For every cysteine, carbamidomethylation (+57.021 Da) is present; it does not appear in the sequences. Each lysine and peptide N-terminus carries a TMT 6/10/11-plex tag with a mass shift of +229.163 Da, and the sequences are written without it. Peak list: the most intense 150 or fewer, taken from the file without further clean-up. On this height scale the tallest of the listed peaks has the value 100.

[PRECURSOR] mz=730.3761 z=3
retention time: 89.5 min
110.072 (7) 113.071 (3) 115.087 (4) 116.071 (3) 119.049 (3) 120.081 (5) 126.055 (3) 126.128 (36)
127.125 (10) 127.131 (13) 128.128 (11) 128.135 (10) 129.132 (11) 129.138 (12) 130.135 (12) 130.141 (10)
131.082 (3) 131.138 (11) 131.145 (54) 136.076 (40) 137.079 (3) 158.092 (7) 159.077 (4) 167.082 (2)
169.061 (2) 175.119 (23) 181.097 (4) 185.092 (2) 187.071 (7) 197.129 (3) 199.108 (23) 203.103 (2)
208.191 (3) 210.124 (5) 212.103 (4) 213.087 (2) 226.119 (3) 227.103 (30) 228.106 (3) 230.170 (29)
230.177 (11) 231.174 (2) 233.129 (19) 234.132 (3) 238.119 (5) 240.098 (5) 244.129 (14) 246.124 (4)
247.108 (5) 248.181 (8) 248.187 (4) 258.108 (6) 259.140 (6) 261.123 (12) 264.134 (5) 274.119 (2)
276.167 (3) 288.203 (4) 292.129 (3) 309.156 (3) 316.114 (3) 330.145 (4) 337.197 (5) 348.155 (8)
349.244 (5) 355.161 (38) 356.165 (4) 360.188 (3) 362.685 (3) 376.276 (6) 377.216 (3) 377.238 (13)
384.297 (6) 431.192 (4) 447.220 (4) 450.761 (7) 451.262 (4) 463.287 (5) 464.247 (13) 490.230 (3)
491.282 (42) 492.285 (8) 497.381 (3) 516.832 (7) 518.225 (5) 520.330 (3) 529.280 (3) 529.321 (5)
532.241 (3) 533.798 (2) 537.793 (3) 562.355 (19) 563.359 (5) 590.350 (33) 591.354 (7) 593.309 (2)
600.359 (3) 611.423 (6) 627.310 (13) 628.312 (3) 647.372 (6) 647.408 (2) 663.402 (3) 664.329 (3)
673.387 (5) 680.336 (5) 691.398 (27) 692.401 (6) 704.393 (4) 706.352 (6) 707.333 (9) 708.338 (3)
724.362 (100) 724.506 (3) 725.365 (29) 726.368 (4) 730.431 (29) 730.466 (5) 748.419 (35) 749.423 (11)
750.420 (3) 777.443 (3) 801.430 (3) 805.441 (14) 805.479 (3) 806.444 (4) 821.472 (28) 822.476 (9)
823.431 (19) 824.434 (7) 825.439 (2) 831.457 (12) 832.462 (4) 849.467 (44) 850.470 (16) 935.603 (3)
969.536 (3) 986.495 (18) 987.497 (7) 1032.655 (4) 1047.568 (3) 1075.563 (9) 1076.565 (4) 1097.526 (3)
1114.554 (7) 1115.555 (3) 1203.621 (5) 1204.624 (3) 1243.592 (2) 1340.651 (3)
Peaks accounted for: 724.362 y6+, 131.145 reporter, 849.467 b6+, 491.282 b2+, 136.076 Y immonium, 355.161 internal-PEQ, 126.128 reporter, 748.419 b5+, 590.350 b3+, 227.103 internal-PE, 230.170 cleaved tag, 725.365 y6+ isotope, 821.472 a6+, 691.398 b4+, 175.119 y1+, 199.108 internal-TP, 233.129 internal-PY-CO, 823.431 y7+, 562.355 a3+, 986.495 y8+, 850.470 b6+ isotope, 464.247 y4+, 377.238 b1+, 627.310 y5+, 127.131 reporter, 130.135 reporter, 129.138 reporter, 831.457 b6-H2O+, 261.123 internal-PY, 749.423 b5+ isotope, 129.132 reporter, 128.128 reporter, 131.138 reporter, 127.125 reporter, 128.135 reporter, 130.141 reporter, 822.476 a6+ isotope, 707.333 y6-NH3+, 1075.563 b8+, 492.285 b2+ isotope, 348.155 internal-PYS, 824.434 y7+ isotope, 987.497 y8+ isotope, 158.092 y1-NH3+, 591.354 b3+ isotope, 1114.554 y9+, 692.401 b4+ isotope, 259.140 y2-NH3+, 706.352 y6-H2O+, 258.108 internal-EQ, 264.134 internal-QY-CO, 349.244 a1+, 240.098 internal-EQ-H2O, 1203.621 b9+, 120.081 F immonium, 673.387 b4-H2O+, 563.359 a3+ isotope, 518.225 internal-PEQY, 463.287 a2+, 330.145 internal-PYS-H2O, 159.077 internal-TG, 447.220 y4-NH3+, 356.165 internal-PEQ isotope, 832.462 b6-H2O+ isotope, 1076.565 b8+ isotope, 181.097 internal-TP-H2O, 726.368 y6+ 2nd isotope, 1097.526 y9-NH3+, 292.129 internal-QY, 276.167 y2+, 1115.555 y9+ isotope, 750.420 b5+ 2nd isotope, 663.402 a4+, 377.216 y3+, 628.312 y5+ isotope, 1204.624 b9+ isotope, 197.129 internal-VP, 360.188 y3-NH3+, 1047.568 a8+, 137.079 Y immonium isotope, 362.685 y6++, 228.106 internal-PE isotope, 131.082 internal-TG-CO, 234.132 internal-PY-CO isotope, 1340.651 y11+, 708.338 y6-NH3+ isotope, 185.092 internal-TT-H2O, 825.439 y7+ 2nd isotope, 1243.592 y10+, 231.174 cleaved tag isotope, 203.103 internal-TT
Assignment: FNVTGTPEQYVPYSTTR [high, 99%]
Modified residues: only the fixed ones
Chemical formula: C96[13C]4H150N23[15N]O31
Precursor mass error: +2.8 ppm
Bond coverage: 16 of 16
Precursor neutral mass: 2188.106 Da

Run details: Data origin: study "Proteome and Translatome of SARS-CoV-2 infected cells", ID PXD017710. Organism: Homo sapiens. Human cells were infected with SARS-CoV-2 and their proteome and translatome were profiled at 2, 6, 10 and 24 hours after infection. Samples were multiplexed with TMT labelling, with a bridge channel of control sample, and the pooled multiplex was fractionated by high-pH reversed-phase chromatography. The sample: run type: fraction series; material: cells; fraction: 4. The protease used was trypsin. Acquisition details: instrument Q Exactive HF, fragmentation HCD.